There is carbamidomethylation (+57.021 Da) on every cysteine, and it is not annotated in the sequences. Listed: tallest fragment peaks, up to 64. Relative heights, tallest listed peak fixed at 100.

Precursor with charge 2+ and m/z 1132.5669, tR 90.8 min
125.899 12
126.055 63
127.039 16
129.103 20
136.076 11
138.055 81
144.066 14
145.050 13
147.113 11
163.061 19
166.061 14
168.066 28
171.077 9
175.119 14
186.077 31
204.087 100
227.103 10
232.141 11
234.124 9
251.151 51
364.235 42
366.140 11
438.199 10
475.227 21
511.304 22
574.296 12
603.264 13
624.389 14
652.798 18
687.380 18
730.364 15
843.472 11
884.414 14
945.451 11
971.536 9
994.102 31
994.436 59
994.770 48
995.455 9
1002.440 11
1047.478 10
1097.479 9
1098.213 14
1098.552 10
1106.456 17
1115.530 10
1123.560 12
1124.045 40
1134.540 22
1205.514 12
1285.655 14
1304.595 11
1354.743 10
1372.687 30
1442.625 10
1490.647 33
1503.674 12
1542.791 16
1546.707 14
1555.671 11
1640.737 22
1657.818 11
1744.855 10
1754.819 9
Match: IHLFIHNNVEYHENEVEK, secure, 99%
Mods: none | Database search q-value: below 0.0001 | Order taken from the database: I1-H2, N7-E10, H12-E15, V16-E17
Peaks accounted for: 251.151 is b2, 364.235 is b3, 1124.045 is precursor-NH3(2+), 1640.737 is y13, 511.304 is b4, 129.103 is y1-H2O, 884.414 is y7, 624.389 is b5, 1503.674 is y12, 1123.560 is precursor-H2O(2+), 147.113 is y1, 136.076 is immonium Y, 945.451 is b15(2+), 1047.478 is y8

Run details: The sample was sourced from Bombyx mori. The sample: extract: HILIC glycopeptide enrichment, trypsin in-solution digest. enzyme=trypsin. Instrument and fragmentation method: Q Exactive HF, HCD.